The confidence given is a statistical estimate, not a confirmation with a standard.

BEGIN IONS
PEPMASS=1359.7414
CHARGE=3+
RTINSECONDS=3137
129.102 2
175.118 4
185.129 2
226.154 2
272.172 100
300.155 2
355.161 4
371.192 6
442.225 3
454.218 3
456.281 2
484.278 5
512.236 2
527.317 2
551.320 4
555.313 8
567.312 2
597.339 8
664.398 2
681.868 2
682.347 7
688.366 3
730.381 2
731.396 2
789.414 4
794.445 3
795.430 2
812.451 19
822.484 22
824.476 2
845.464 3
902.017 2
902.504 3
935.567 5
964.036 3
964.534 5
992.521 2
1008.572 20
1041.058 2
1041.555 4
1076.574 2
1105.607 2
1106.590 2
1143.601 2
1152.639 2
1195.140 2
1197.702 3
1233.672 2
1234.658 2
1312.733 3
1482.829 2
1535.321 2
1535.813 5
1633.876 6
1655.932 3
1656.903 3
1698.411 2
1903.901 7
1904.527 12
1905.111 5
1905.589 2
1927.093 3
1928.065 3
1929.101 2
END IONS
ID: ALADLAKEPVPQEVIDLYGGAPLSFGIDYVIPKPIDPR - 99%
Mods: none
Formula: C190H298N44O55
Calculated mass: 4076.1874 Da
Bond coverage: 19 of 37
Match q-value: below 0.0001
Residues the ladder does not order: A1-L2, A3-D4, K7-E8, P9-V10, P11-Q12, I15-D16, L17-A21, P22-F25, G26-I27, Y29-V30, P32-K33, P34-D36
Peak assignments:
- 175.118: y1
- 185.129: b2
- 226.154: PK internal
- 272.172: y2
- 300.155: LAD internal
- 355.161: PQE internal
- 371.192: b4
- 456.281: a5
- 484.278: b5
- 527.317: a6
- 551.320: PKPID internal
- 555.313: b6
- 567.312: PQEVI internal
- 597.339: y5
- 681.868: b13²⁺
- 731.396: b14²⁺
- 794.445: b8-H2O
- 795.430: b8-NH3
- 812.451: b8
- 822.484: y7
- 845.464: b16²⁺
- 935.567: y8
- 964.036: y17²⁺
- 964.534: y17²⁺+i
- 1008.572: b10
- 1197.702: y10
- 1233.672: b12
- 1312.733: y11
- 1482.829: y13
- 1535.321: y28²⁺
- 1927.093: y17

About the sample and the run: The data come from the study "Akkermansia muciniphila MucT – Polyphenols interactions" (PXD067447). Species: Akkermansia muciniphila ATCC BAA-835. Sample details: strain: MucT (ATCC BAA-835); material: cells; medium: basal medium; treatment: vehicle control; time: 21 h. The protease here was trypsin. Setup: Orbitrap Exploris 480, HCD.